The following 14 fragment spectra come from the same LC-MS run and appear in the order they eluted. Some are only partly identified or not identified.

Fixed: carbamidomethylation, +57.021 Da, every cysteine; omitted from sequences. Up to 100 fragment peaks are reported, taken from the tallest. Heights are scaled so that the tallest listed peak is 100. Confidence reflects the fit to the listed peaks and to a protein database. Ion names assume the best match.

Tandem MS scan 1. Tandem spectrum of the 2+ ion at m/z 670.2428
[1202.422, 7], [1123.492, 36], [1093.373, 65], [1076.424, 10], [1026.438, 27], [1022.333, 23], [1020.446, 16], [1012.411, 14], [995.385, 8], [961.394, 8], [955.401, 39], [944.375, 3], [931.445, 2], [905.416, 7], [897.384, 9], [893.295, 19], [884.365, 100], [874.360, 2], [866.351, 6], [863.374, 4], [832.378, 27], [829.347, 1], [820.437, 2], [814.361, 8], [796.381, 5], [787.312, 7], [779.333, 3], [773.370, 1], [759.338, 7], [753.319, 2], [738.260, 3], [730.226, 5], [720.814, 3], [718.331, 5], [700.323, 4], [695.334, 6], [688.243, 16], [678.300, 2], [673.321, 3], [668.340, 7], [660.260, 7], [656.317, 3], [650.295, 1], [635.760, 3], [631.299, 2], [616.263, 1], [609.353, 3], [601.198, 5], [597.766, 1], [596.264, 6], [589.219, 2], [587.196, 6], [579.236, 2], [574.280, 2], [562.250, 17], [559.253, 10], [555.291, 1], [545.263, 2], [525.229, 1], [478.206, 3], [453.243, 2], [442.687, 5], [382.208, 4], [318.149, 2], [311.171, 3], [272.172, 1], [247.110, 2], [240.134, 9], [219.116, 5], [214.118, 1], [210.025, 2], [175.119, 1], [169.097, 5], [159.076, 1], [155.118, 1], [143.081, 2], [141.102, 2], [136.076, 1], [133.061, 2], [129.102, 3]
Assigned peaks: nothing assigned
Putative IDs: unknown

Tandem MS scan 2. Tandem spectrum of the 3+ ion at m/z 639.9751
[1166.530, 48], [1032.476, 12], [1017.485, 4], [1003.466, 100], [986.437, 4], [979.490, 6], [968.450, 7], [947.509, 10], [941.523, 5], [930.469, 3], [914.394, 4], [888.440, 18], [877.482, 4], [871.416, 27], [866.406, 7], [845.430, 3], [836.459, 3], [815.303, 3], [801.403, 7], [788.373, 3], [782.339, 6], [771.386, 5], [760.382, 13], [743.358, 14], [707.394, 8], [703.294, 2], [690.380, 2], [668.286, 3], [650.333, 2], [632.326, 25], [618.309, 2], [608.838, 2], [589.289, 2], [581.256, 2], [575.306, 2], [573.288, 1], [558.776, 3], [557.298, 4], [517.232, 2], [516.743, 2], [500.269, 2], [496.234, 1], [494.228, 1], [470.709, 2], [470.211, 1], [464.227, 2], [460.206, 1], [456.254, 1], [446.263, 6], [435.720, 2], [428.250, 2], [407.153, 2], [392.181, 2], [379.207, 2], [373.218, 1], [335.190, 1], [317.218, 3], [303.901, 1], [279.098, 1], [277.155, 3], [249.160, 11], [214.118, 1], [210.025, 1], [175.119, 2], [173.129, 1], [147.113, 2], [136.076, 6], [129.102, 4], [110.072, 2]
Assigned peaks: 110.072 (imm H), 129.102 (y(1)-H2O), 147.113 (y(1)), 335.190 (y(3)), 464.227 (y(4)), 470.211 (b(9)²⁺), 517.232 (b(5)), 558.776 (y(10)²⁺), 632.326 (y(6)-H2O), 650.333 (y(6)), 703.294 (b(7)), 866.406 (y(8)), 871.416 (y(16)-H2O²⁺), 979.490 (y(9))
Putative IDs:
1) ASDDKDAVHLTDSVETSK: fairly high, 95%
Mods: none; Elemental formula: C78H128N22O34; Precursor error: +3.7 ppm; Share of listed intensity explained: 19%

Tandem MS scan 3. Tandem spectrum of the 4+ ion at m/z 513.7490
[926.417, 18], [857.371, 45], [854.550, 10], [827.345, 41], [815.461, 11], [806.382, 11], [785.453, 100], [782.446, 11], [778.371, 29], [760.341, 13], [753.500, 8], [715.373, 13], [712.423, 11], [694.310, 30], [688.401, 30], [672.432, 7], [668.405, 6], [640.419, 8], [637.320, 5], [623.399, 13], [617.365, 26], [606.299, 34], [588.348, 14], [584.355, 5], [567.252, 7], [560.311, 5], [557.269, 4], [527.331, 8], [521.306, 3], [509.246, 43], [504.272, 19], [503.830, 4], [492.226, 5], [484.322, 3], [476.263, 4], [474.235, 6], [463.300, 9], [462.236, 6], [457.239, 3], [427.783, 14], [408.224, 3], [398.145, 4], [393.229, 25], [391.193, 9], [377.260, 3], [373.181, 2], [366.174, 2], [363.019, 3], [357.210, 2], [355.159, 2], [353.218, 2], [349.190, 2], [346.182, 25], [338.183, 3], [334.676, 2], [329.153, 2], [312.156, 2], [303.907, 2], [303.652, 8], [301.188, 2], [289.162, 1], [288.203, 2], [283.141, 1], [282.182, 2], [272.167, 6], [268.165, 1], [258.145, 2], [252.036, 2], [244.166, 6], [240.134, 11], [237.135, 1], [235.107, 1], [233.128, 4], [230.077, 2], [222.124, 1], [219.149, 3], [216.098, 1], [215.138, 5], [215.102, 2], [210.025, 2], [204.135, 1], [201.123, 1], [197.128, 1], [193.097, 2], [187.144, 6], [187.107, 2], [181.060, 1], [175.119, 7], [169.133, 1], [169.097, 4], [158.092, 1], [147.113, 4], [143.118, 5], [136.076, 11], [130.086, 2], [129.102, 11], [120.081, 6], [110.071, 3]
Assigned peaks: 110.071 (imm H), 120.081 (imm F), 136.076 (imm Y), 158.092 (y(1)-NH3), 175.119 (y(1)), 187.107 (a(2)), 215.102 (b(2)), 289.162 (y(3)), 303.652 (y(6)²⁺), 329.153 (y(4)-NH3), 346.182 (y(4)), 462.236 (b(8)²⁺), 509.246 (y(5)), 606.299 (y(6))
Putative IDs:
1) VDSQKHIDFSTTSPYGGGR: fairly high, 90%
Mods: none; Elemental formula: C88H134N26O31; Precursor error: -1.9 ppm; Share of listed intensity explained: 17%

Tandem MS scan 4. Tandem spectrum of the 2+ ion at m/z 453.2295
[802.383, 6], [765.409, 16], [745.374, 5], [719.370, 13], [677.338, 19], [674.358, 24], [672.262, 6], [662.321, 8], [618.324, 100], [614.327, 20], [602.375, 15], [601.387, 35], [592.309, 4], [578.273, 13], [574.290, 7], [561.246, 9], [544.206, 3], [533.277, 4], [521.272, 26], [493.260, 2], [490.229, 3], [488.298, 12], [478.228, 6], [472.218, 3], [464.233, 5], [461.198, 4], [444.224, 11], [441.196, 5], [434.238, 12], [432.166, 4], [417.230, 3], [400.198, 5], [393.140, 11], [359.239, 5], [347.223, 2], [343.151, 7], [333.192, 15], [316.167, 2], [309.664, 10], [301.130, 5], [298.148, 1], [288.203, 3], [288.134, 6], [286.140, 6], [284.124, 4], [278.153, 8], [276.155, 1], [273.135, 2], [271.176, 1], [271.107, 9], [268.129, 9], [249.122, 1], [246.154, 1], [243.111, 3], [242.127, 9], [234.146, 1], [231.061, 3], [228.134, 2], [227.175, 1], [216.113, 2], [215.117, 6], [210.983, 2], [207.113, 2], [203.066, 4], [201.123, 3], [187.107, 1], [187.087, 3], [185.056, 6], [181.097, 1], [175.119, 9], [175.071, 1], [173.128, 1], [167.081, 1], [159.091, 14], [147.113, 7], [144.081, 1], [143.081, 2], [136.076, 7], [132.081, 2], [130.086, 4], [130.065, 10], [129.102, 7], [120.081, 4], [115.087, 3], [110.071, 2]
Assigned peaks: 129.102 (y(1)-H2O), 130.086 (y(1)-NH3), 147.113 (y(1)), 159.091 (imm W), 268.129 (internal TPS-H2O), 286.140 (internal TPS), 288.134 (b(2)), 309.664 (y(5)²⁺), 316.167 (y(2)-NH3), 333.192 (y(2)), 434.238 (y(3)), 444.224 (parent-H2O²⁺), 472.218 (b(4)), 521.272 (y(4)), 618.324 (y(5)), 719.370 (y(6))
Putative IDs:
1) WTPSTWK: fairly high, 95%
Mods: none; Elemental formula: C44H60N10O11; Precursor error: +0.2 ppm; Share of listed intensity explained: 38%

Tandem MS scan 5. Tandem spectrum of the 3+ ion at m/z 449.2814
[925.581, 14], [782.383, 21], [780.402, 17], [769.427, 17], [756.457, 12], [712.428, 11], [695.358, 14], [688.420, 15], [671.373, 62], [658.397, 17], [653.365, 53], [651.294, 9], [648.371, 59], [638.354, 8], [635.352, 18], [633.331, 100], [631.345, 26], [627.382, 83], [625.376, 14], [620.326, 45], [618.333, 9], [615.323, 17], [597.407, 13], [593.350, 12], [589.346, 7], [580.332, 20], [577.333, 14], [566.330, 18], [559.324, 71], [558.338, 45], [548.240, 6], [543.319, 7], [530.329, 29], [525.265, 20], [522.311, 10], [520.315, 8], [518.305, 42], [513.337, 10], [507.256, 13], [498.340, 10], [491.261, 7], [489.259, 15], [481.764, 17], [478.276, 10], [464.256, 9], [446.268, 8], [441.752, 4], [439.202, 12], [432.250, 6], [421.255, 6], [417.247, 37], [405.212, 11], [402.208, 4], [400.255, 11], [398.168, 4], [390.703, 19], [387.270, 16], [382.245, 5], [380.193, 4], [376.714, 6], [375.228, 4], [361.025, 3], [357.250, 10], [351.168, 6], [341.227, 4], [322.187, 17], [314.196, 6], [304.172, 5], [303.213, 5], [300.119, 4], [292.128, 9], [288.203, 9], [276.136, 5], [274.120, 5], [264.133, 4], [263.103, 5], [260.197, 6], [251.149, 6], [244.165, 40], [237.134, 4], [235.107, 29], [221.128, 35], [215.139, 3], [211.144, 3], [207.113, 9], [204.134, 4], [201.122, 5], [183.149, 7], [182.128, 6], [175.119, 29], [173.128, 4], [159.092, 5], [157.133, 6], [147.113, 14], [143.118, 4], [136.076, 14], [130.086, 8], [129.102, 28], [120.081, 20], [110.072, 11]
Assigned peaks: 110.072 (imm H), 157.133 (a(2)), 175.119 (y(1)), 304.172 (b(3)-H2O), 314.196 (y(5)²⁺), 322.187 (b(3)), 417.247 (y(3)), 421.255 (b(4)), 478.276 (b(5)), 530.329 (y(4)), 627.382 (y(5)), 925.581 (y(8))
Putative IDs:
1) ALHVGLKPILER: fairly high, 95%
Mods: none; Elemental formula: C62H108N18O15; Precursor error: -1.3 ppm; Share of listed intensity explained: 16%

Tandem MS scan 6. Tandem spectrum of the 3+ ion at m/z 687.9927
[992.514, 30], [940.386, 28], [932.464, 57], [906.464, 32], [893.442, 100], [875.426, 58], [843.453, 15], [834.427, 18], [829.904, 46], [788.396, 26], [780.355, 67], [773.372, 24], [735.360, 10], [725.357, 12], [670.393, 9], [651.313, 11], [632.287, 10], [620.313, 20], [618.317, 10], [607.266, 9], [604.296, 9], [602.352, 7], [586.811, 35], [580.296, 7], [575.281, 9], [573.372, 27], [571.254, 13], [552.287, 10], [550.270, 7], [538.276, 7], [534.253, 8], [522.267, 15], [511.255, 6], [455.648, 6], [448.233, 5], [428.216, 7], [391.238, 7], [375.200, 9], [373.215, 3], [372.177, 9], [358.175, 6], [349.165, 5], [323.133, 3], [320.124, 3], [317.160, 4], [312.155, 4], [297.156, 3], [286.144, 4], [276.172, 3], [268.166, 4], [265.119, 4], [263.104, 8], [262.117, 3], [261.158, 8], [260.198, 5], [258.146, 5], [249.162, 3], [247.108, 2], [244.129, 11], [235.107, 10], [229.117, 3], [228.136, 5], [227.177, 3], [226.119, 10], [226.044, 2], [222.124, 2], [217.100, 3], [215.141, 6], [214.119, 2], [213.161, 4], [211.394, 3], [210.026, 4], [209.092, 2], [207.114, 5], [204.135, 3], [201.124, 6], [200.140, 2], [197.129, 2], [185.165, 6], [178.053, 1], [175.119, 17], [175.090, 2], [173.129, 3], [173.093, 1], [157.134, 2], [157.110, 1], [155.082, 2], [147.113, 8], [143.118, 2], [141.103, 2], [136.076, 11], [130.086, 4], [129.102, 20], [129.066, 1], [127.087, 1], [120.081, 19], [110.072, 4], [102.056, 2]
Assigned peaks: nothing assigned
Putative IDs: unassigned

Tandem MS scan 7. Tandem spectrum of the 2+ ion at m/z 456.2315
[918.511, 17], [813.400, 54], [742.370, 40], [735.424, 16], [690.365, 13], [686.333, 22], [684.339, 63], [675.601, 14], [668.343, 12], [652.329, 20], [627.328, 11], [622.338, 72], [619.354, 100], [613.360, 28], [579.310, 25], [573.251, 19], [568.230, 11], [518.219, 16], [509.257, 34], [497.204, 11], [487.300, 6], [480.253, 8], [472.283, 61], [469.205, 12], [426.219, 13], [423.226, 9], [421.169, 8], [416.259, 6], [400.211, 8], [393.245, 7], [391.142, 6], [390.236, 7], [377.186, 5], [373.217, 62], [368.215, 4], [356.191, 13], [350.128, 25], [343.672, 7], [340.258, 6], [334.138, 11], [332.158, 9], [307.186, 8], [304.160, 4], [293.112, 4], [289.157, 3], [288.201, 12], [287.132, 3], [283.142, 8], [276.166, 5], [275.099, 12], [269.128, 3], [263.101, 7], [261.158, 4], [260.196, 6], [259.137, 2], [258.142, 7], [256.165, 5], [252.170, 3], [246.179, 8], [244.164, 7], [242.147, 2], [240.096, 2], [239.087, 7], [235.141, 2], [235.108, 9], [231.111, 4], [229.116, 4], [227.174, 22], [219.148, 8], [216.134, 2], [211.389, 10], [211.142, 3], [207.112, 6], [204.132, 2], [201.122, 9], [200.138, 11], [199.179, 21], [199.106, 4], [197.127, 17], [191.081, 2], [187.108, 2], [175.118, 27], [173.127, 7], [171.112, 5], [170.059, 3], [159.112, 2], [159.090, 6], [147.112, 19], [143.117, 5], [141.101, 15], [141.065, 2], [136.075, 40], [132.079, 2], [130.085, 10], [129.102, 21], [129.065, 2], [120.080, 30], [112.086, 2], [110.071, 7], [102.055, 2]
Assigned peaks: 102.055 (a(1)), 112.086 (imm R-NH3), 120.080 (imm F), 136.075 (imm Y), 175.118 (y(1)), 259.137 (y(2)-NH3), 275.099 (b(2)-H2O), 276.166 (y(2)), 293.112 (b(2)), 356.191 (y(3)-NH3), 373.217 (y(3)), 472.283 (y(4)), 619.354 (y(5))
Putative IDs:
1) [Acetyl]-SYFVPTR: medium, 80%
2) other: very low, 20%

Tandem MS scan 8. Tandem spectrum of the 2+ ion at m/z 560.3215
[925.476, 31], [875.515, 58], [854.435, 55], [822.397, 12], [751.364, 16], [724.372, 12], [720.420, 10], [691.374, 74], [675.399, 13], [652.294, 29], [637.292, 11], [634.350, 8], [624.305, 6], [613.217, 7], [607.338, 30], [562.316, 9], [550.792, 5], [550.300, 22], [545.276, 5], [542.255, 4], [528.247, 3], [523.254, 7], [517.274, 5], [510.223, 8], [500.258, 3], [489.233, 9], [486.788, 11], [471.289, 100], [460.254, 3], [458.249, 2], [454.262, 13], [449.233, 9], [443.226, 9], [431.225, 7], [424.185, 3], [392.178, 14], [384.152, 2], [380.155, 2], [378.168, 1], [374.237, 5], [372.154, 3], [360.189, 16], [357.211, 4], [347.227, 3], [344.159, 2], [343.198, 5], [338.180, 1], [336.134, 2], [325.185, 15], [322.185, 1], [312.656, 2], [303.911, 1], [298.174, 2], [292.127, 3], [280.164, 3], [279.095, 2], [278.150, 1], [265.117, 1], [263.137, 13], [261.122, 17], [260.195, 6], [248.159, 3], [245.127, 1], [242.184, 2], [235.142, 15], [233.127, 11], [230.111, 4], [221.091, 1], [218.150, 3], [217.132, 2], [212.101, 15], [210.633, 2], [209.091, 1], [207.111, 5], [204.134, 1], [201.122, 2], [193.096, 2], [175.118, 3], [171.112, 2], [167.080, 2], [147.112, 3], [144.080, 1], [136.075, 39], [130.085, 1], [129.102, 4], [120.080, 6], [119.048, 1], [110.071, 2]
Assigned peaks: 120.080 (imm F), 129.102 (y(1)-H2O), 130.085 (y(1)-NH3), 147.112 (y(1)), 217.132 (a(2)), 245.127 (b(2)), 248.159 (y(2)), 431.225 (y(4)-H2O), 449.233 (y(4)), 486.788 (y(9)²⁺), 562.316 (y(5)), 675.399 (y(6)), 875.515 (y(8))
Putative IDs:
1) FPSLLINSTK: fairly high, 90%
Mods: none; Elemental formula: C52H86N12O15; Precursor error: -4.6 ppm; Share of listed intensity explained: 15%
Likely also present: YVEPYVAYGYPNLK, 3+, precursor 559.28. Ions: 260.195 (y(2)), 263.137 (b(2)), 374.237 (y(3)), 392.178 (b(3)), 471.289 (y(4)), 489.233 (b(4)), 634.350 (y(5)), 652.294 (b(5)), 691.374 (y(6)), 751.364 (b(6)), 822.397 (b(7)), 854.435 (y(7)), 925.476 (y(8))

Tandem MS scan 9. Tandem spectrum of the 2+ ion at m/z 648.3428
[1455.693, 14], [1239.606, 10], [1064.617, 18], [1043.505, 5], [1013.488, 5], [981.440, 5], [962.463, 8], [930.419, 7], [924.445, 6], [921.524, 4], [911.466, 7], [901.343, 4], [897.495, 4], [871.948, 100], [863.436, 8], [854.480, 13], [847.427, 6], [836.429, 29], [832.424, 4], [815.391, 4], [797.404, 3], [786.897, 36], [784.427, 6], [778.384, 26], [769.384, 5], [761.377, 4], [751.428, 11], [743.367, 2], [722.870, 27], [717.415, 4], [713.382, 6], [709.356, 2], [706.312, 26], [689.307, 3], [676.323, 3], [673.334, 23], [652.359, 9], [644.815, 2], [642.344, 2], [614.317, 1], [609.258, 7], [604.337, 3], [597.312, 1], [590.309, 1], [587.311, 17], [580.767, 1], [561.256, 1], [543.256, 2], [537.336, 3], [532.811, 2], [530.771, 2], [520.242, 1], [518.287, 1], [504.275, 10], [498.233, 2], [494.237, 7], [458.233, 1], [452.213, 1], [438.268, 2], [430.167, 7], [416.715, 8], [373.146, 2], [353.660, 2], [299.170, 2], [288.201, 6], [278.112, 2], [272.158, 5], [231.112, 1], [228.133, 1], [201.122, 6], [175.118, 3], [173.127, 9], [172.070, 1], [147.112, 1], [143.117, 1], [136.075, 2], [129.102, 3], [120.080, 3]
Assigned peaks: nothing assigned
Putative IDs: not identified

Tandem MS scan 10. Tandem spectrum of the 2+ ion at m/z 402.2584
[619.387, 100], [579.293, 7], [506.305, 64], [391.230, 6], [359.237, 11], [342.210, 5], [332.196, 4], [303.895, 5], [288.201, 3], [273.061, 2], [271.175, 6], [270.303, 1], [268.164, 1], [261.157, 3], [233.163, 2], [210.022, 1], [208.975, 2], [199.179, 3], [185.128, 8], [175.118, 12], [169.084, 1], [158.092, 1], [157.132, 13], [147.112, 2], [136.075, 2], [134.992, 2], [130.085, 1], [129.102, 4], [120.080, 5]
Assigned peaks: nothing assigned
Putative IDs: no reliable match

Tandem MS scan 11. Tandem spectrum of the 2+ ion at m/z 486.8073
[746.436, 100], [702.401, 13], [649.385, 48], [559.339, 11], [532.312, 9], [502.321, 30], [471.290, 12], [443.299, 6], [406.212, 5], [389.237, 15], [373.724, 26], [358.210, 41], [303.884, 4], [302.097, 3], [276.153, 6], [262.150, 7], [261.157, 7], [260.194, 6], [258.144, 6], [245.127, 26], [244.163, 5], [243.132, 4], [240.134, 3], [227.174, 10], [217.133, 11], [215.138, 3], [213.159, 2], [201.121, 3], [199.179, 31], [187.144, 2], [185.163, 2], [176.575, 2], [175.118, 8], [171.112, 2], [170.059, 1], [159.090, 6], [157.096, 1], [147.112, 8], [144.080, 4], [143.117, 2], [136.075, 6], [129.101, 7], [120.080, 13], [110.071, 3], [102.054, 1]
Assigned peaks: 102.054 (imm E), 129.101 (y(1)-H2O), 147.112 (y(1)), 187.144 (a(2)), 215.138 (b(2)), 258.144 (y(2)-H2O), 276.153 (y(2)), 389.237 (y(3)), 471.290 (b(4)), 502.321 (y(4))
Putative IDs:
1) TIQKLIEK: medium, 70%
2) other: very low, 30%

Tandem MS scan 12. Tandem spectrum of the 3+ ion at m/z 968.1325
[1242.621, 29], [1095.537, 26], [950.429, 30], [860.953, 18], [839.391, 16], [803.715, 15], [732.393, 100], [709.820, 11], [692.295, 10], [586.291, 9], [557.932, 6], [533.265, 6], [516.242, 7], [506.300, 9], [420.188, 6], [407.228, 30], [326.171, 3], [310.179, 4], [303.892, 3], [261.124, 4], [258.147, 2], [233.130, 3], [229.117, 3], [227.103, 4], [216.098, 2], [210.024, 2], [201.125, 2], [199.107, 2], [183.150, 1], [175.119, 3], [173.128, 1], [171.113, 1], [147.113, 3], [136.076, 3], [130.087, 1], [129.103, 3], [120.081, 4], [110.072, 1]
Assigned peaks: nothing assigned
Putative IDs: no peptide assigned

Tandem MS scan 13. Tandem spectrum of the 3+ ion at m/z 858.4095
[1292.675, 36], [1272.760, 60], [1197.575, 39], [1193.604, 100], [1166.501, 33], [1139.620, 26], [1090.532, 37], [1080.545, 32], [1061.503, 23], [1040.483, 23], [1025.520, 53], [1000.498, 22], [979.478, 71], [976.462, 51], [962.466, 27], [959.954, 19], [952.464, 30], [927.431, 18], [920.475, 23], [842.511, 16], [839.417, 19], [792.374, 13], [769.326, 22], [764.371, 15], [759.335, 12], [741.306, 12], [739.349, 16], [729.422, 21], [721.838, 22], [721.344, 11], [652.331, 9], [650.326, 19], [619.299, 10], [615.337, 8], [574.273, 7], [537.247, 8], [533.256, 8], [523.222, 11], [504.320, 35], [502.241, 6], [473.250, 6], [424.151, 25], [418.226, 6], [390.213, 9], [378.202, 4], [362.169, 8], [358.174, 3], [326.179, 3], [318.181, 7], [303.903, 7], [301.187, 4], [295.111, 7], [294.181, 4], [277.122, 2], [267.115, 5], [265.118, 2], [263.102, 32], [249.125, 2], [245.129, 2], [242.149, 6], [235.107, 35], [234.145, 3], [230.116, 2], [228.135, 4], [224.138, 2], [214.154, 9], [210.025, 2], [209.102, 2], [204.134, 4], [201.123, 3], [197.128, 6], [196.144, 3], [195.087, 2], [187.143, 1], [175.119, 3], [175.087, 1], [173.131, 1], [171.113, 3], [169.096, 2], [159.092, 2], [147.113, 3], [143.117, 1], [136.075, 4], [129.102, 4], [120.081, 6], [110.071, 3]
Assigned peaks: nothing assigned
Putative IDs: unidentified

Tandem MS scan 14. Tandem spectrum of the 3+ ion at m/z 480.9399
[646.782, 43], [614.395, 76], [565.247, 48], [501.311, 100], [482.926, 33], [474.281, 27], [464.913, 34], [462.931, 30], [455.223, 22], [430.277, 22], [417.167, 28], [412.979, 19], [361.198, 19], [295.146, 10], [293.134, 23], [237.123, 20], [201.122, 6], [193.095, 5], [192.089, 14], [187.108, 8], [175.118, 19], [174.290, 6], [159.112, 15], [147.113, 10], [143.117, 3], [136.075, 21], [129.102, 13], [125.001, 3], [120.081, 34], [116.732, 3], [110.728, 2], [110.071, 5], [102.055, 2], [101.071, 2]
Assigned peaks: 159.112 (a(2)), 175.118 (y(1)), 187.108 (b(2)), 417.167 (b(4)), 430.277 (y(4)), 501.311 (y(5)), 614.395 (y(6))
Putative IDs:
1) SVDDIPTVIAAAIR: fairly high, 90%
Mods: none; Elemental formula: C63H109N17O21; Precursor error: -0.4 ppm; Share of listed intensity explained: 37%

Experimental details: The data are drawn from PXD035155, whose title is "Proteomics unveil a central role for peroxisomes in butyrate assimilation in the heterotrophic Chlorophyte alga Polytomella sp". Source organism: Polytomella sp. SAG 198.80. Experimental condition: strain: SAG 198.80; material: cells; medium: HAP medium with acetate (1 gC/L); time: exponential growth phase. The proteins had been digested by trypsin. The mass spectrometer was Q Exactive HF.